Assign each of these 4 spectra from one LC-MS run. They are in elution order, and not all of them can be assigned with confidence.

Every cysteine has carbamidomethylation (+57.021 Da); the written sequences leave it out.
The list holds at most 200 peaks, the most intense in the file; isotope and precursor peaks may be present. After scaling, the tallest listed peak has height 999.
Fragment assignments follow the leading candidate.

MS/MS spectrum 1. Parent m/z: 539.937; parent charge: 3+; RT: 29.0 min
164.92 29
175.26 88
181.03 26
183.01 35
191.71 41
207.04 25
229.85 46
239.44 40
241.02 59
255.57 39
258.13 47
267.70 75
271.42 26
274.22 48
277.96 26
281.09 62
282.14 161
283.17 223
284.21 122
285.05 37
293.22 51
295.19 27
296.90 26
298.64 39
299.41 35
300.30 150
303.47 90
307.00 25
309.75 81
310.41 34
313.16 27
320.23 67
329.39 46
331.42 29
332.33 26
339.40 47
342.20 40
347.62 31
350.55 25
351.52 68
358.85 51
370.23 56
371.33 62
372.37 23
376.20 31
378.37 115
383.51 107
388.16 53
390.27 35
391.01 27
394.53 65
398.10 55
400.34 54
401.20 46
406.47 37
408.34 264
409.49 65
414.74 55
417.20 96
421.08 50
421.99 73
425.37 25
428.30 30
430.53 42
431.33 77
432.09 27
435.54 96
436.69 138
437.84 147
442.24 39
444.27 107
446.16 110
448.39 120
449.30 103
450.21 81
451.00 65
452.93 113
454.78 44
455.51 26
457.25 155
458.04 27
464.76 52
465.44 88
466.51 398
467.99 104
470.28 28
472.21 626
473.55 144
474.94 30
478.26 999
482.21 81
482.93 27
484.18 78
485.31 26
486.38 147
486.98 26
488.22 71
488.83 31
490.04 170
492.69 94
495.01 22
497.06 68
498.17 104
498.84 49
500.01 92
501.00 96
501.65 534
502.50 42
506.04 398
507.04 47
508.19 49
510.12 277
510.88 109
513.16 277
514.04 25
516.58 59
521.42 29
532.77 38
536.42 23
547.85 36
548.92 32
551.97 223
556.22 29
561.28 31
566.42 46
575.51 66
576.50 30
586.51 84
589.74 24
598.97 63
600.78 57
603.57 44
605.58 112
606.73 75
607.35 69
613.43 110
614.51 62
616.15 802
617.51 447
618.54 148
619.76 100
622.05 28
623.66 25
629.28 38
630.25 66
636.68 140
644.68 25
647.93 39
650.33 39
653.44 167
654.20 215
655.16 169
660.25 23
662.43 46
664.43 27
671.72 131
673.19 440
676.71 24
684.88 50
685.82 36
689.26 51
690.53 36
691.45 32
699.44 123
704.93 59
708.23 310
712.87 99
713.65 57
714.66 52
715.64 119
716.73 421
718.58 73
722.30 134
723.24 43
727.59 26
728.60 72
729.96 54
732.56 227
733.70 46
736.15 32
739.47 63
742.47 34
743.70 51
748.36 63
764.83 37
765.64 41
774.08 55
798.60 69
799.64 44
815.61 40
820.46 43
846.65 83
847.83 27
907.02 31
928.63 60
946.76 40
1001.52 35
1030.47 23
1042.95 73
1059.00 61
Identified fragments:
175.26: y1
303.47: y2
417.20: y3
478.26: y12^3
501.65: y8^2 or b9^2
551.97: y9^2
616.15: y10^2
617.51: y5
618.54: y5 iso1
673.19: y11^2
716.73: y12^2
732.56: y6
733.70: y6 iso1
Peptide call: ADSNKTRIDEANQR 99%

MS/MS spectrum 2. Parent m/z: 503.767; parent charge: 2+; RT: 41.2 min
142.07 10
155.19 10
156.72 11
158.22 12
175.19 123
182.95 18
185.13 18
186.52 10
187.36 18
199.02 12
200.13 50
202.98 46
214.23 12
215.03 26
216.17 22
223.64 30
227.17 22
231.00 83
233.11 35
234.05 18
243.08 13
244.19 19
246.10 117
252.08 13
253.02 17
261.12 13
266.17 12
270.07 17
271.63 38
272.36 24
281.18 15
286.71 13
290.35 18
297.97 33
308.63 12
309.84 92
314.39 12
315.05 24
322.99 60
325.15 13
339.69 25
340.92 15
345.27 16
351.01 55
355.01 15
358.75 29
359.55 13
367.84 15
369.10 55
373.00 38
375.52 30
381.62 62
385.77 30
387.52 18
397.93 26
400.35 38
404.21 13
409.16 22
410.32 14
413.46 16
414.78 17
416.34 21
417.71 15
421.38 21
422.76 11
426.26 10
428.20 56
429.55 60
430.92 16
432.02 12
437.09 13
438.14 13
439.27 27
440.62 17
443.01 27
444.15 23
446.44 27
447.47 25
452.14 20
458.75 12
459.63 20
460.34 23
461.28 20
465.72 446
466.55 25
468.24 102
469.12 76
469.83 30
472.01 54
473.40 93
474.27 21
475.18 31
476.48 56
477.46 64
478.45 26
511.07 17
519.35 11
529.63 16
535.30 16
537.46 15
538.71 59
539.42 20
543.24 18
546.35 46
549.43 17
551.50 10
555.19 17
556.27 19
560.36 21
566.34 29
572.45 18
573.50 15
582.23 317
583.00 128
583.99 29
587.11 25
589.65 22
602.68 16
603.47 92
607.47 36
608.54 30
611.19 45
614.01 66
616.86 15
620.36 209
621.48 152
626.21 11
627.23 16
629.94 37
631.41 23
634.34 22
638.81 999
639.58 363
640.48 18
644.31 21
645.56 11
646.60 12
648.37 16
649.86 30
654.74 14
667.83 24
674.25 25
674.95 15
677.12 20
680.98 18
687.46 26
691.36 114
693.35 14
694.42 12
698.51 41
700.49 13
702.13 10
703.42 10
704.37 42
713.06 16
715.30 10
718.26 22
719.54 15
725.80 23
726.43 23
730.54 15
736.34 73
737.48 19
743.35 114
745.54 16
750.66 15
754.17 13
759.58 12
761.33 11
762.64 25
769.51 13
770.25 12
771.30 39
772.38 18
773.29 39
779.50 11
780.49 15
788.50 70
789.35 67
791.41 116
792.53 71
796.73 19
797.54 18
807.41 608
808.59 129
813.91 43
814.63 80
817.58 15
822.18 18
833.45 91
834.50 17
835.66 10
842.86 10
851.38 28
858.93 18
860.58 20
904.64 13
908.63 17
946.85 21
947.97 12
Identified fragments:
200.13: b2
400.35: b4
468.24: y8^2
736.34: y6
737.48: y6 iso1
773.29: b7
807.41: y7
808.59: y7 iso1
Peptide call: AKAEEMLSK 65%

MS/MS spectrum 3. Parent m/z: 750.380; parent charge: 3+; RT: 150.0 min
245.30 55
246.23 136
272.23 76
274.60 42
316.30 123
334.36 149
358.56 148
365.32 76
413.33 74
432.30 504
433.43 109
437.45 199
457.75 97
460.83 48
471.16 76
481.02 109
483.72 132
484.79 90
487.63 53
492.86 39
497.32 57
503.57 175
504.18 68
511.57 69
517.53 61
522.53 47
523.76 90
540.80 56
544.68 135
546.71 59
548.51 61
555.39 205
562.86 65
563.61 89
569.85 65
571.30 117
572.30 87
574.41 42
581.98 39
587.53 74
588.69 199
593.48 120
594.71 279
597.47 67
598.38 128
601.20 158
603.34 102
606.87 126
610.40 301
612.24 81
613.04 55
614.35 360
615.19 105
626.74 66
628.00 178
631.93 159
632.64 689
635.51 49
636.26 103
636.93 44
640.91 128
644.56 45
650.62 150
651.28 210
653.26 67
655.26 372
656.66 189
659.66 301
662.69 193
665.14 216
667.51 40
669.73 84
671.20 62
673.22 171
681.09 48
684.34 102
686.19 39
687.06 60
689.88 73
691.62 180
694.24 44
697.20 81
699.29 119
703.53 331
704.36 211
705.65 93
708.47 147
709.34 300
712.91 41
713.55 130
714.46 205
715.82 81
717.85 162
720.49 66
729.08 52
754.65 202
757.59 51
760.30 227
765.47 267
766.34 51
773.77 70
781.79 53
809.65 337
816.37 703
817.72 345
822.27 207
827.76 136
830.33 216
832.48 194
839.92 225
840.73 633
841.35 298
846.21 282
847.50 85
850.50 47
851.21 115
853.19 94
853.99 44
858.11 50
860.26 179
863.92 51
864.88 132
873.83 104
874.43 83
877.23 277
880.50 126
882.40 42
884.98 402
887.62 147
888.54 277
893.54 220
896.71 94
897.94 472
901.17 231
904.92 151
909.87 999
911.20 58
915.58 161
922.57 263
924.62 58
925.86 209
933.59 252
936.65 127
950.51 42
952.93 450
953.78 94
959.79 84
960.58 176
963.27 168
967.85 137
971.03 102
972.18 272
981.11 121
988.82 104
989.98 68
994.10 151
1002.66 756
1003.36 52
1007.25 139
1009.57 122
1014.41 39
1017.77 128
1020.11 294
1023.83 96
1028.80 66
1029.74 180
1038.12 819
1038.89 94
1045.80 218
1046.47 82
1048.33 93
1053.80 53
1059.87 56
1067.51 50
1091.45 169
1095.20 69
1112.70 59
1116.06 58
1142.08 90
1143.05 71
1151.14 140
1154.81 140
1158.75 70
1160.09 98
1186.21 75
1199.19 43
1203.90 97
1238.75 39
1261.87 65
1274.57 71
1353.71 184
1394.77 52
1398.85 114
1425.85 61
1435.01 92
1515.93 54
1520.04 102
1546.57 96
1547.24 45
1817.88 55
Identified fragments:
246.23: y2
432.30: y3
433.43: y3 iso1
555.39: b5
632.64: y5
703.53: y6
809.65: b15^2
816.37: y7
887.62: y8
909.87: b17^2
1002.66: b18^2
1038.12: b19^2
1046.47: b9
1817.88: b17
Peptide call: VERAVCMLSNTTAIAEAWAR 99%

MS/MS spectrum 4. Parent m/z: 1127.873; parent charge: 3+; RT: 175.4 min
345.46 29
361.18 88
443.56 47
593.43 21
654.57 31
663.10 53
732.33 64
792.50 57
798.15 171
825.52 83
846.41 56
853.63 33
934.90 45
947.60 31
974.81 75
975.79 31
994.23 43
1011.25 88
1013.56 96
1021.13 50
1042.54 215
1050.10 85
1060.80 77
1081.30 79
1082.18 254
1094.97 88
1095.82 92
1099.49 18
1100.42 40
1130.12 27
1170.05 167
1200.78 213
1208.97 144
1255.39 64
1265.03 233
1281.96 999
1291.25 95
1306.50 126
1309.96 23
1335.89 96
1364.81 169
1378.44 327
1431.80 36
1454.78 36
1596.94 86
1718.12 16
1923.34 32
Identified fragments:
732.33: b13^2
853.63: y7
1200.78: y10
1208.97: b22^2
1265.03: b23^2
1281.96: y23^2
1364.81: b25^2
Peptide call: SPLTICFPEYTGPNSFAEAVAYIQAQYESK 60%

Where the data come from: Origin (species): Bos taurus. Conditions of this sample: material: brain cortex; health: healthy; treatment: adult (7-12 years). Digestion of the proteins employed trypsin. The instrument in this experiment was LTQ Orbitrap; ions were fragmented by CID. MS2 resolution: low (0.5 m/z tolerance).